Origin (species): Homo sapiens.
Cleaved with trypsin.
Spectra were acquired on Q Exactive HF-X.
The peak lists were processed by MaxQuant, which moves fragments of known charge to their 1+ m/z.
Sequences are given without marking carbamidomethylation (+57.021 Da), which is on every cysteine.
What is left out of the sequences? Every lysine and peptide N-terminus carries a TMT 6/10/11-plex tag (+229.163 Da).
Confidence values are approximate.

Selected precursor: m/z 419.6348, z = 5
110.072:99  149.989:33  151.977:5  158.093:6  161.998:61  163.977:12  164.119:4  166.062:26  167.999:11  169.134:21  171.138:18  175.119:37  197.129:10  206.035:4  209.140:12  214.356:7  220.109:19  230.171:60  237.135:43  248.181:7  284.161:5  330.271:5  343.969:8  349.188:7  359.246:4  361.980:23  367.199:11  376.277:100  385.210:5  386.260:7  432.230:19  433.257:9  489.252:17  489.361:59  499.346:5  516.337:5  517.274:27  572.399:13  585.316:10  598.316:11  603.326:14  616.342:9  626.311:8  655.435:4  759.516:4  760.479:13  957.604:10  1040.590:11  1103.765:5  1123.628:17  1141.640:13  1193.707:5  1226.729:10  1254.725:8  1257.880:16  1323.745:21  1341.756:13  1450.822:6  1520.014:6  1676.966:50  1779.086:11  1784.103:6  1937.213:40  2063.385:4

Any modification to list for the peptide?
Negative.

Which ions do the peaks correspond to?
110.072 → Imm-H
158.093 → y1-NH3
175.119 → y1
230.171 → tag ion
432.230 → b2
489.252 → b3
516.337 → internal-GKT
517.274 → y4
572.399 → internal-KTL
598.316 → a4
616.342 → y5
626.311 → b4
1040.590 → b6
1123.628 → b7-H2O
1141.640 → b7
1226.729 → a8
1254.725 → b8
1323.745 → b9-H2O
1341.756 → b9
1676.966 → b12

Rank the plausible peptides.
SDGHGKTLSHVVQDR
Match confidence: 99%